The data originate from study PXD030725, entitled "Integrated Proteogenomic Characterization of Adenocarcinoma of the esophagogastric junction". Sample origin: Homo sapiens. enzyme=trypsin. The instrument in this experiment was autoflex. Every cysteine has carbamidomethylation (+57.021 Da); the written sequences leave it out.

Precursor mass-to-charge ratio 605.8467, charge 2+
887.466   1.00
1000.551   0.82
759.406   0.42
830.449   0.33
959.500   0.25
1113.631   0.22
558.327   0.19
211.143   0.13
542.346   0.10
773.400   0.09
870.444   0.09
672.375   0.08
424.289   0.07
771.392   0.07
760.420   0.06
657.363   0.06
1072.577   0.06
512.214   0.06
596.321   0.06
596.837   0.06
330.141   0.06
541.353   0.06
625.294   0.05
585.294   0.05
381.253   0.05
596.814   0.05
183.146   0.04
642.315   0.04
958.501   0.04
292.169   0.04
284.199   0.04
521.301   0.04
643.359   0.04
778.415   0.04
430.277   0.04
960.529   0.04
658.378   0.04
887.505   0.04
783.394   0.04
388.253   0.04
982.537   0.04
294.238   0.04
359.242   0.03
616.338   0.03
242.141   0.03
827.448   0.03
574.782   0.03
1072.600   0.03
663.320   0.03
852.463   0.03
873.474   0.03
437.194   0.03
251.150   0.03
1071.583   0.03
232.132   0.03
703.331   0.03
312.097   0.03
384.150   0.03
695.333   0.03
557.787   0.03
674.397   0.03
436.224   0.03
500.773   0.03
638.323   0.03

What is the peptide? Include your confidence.
PLLGASNQALAR (near certain)

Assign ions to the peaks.
183.15 a2, 211.14 b2, 330.14 internal SNQ, 359.24 y3, 381.25 b4, 430.28 y4, 500.77 y10 2+, 521.30 b6-H2O, 558.33 y5, 596.84 prec-H2O 2+, 672.38 y6, 759.41 y7, 830.45 y8, 852.46 b9, 870.44 y9-NH3, 887.47 y9, 982.54 y10-H2O, 1000.55 y10, 1113.63 y11

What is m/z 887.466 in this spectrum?
At m/z 887.466: y9, corresponding to the last 9 residues (GASNQALAR), charge 1+.

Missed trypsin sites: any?
No.